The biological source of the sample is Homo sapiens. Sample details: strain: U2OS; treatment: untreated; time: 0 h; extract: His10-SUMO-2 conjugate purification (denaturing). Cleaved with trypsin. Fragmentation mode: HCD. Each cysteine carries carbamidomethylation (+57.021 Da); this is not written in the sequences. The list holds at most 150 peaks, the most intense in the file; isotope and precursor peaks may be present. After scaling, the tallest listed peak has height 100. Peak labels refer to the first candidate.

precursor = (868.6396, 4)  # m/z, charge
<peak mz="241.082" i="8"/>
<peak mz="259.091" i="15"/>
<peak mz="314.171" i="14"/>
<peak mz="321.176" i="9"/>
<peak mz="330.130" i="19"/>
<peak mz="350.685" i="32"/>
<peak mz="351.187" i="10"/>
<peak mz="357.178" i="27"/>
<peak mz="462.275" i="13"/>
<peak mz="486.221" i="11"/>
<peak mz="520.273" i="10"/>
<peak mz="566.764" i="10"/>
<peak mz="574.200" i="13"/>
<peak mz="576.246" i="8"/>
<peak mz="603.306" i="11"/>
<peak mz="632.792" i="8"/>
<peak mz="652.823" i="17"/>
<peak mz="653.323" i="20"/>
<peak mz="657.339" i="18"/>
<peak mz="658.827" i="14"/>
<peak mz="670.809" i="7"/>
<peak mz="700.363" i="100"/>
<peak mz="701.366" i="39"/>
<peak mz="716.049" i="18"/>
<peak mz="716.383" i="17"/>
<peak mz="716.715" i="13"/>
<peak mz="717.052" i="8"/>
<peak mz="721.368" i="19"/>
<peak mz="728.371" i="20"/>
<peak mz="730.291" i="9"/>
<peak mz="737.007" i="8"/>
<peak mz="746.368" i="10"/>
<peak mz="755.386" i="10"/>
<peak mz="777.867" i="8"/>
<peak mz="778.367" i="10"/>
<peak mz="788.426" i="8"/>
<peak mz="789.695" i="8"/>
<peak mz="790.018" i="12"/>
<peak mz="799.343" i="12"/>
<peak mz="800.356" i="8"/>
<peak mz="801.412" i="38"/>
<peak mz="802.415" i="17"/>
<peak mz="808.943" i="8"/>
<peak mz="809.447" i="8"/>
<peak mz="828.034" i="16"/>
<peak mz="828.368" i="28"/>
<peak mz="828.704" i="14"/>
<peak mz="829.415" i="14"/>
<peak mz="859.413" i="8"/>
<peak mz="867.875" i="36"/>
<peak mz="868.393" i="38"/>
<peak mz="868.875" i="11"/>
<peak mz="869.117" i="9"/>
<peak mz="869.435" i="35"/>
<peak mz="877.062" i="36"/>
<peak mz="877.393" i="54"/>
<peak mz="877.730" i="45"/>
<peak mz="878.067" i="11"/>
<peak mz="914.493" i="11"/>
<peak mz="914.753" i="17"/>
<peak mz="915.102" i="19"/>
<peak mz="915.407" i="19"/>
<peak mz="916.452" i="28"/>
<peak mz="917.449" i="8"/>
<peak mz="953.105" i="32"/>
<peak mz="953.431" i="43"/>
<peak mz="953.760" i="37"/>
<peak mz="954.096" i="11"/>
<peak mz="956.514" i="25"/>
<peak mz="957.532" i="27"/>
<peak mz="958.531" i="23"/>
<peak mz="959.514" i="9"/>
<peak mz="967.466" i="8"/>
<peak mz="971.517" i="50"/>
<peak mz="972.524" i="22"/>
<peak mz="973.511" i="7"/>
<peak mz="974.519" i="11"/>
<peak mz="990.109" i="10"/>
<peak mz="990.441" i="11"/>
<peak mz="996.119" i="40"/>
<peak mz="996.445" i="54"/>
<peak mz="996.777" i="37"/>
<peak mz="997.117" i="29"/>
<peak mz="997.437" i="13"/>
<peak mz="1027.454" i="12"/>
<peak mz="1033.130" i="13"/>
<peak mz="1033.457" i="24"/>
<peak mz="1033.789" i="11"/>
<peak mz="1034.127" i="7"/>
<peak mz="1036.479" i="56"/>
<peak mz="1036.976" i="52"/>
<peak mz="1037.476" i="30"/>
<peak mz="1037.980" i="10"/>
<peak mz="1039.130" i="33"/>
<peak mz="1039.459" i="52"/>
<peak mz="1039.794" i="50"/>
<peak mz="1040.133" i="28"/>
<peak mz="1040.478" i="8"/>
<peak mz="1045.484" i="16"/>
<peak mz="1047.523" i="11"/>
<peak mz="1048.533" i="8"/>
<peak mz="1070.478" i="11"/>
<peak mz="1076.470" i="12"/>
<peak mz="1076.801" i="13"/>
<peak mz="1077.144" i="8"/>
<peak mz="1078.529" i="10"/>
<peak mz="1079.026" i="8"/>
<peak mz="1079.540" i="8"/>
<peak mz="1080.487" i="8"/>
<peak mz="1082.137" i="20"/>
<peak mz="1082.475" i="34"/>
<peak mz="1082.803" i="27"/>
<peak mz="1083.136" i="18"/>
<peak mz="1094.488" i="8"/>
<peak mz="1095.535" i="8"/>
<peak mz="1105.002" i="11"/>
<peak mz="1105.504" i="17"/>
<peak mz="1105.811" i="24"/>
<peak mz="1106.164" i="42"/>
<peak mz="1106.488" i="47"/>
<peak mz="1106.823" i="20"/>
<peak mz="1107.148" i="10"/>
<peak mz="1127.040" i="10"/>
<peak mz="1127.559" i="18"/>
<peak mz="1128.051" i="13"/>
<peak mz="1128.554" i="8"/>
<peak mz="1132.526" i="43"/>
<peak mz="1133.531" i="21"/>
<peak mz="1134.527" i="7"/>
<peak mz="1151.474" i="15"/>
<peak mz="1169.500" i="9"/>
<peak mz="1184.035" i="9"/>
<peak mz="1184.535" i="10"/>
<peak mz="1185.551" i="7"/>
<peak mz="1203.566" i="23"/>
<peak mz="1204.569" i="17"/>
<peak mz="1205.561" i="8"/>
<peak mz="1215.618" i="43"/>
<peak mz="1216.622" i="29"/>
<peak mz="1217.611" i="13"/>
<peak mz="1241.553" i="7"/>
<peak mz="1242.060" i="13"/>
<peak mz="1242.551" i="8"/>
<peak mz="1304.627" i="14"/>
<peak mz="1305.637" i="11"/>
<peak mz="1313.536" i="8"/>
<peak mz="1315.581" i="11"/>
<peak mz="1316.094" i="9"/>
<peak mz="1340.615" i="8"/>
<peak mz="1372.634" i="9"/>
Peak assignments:
321.176: y3
520.273: y5
657.339: y6
728.371: y7
829.415: y8
916.452: y9
1045.484: y10
1132.526: y11
566.764: y11++
1203.566: y12
658.827: y13++
1036.479: y20++
1105.002: y21++
737.007: y21+++
1184.035: y23++
789.695: y23+++
1241.553: y24++
828.034: y24+++
877.062: y25+++
914.753: y26+++
953.105: y27+++
996.119: y28+++
1039.130: y29+++
1082.137: y30+++
1105.811: y31+++
357.178: b3
486.221: b4
730.291: b6
1027.454: y20-H2O++
330.130: int AEE
828.368: y24+++ 13C
828.704: y24+++ 13C2
877.393: y25+++ 13C
877.730: y25+++ 13C2
878.067: y25+++ 13C3
917.449: y9 13C
953.431: y27+++ 13C
953.760: y27+++ 13C2
954.096: y27+++ 13C3
1036.976: y20++ 13C
1037.476: y20++ 13C2
1037.980: y20++ 13C3
1039.459: y29+++ 13C
1039.794: y29+++ 13C2
1040.133: y29+++ 13C3
1082.475: y30+++ 13C
1082.803: y30+++ 13C2
1083.136: y30+++ 13C3
1105.504: y21++ 13C
1133.531: y11 13C
1134.527: y11 13C2
1184.535: y23++ 13C
1204.569: y12 13C
1242.060: y24++ 13C
Putative peptide: [Carbamyl]-LAEEEDLFDSAHPEEGDLDLASESTAHAQSSK
Probability: 99%
Formula: C144H219N39O61
Calculated monoisotopic mass: 3470.5234 Da
Error: +1.7 ppm
Share of listed intensity explained: 44%
Neutral mass: 3470.529 Da